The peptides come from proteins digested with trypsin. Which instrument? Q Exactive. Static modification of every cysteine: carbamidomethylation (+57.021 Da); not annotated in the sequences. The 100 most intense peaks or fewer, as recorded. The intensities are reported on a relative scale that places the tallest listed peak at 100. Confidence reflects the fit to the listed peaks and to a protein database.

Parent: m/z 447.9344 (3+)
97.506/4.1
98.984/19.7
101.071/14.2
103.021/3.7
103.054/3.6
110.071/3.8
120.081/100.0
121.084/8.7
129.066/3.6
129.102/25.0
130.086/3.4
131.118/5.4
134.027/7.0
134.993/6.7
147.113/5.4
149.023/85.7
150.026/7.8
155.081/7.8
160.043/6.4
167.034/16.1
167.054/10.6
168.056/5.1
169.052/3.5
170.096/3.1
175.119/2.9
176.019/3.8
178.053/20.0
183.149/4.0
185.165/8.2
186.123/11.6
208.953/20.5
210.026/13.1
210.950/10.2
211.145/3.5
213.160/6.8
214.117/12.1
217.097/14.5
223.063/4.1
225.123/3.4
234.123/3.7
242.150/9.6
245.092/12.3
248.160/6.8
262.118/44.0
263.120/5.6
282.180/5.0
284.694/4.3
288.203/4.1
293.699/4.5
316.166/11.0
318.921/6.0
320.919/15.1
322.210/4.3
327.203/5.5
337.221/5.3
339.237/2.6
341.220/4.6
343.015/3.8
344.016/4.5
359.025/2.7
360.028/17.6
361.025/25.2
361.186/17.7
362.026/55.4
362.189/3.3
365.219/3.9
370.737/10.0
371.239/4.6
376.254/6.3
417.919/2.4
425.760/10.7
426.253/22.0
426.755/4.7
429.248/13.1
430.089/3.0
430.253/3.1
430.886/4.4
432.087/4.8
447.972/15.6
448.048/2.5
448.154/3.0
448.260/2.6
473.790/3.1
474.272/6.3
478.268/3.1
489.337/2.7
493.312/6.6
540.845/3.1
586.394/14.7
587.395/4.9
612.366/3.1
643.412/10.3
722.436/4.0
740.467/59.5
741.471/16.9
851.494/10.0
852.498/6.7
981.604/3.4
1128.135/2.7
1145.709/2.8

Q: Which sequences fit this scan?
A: FNVIQPGPIKTK
Conf.: almost certain, 99%

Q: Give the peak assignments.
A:
147.11	y1
248.16	y2
376.25	y3
489.34	y4
586.39	y5
293.70	y5^2+
643.41	y6
322.21	y6^2+
740.47	y7
370.74	y7^2+
981.60	y9
540.85	y10^2+
262.12	b2
361.19	b3
474.27	b4
129.10	y1-H2O
130.09	y1-NH3
284.69	y5-H2O^2+
851.49	y8-NH3
425.76	y8-H2O^2+
426.25	y8-NH3^2+
245.09	b2-NH3
234.12	a2
327.20	internal NVI
339.24	internal PIK
341.22	internal VIQ
365.22	internal PGPI
493.31	internal PGPIK
101.07	Imm-Q
120.08	Imm-F
121.08	Imm-F isotope
263.12	b2 isotope
362.19	b3 isotope
371.24	y7^2+ isotope
426.76	y8-NH3^2+ isotope
587.40	y5 isotope
741.47	y7 isotope
852.50	y8-NH3 isotope

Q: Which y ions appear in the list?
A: y1, y2, y3, y4, y5, y6, y7, y9 and y10.

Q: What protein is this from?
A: 2,4-dienoyl-CoA reductase [(3E)-enoyl-CoA-producing], mitochondrial (DECR1, Q16698, Homo sapiens), residues 235 to 246.

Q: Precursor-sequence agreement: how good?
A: The theoretical value, m/z 447.9345, yields a relative error of -0.2 ppm.

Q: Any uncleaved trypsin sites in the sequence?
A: Total missed: 1 (after K10).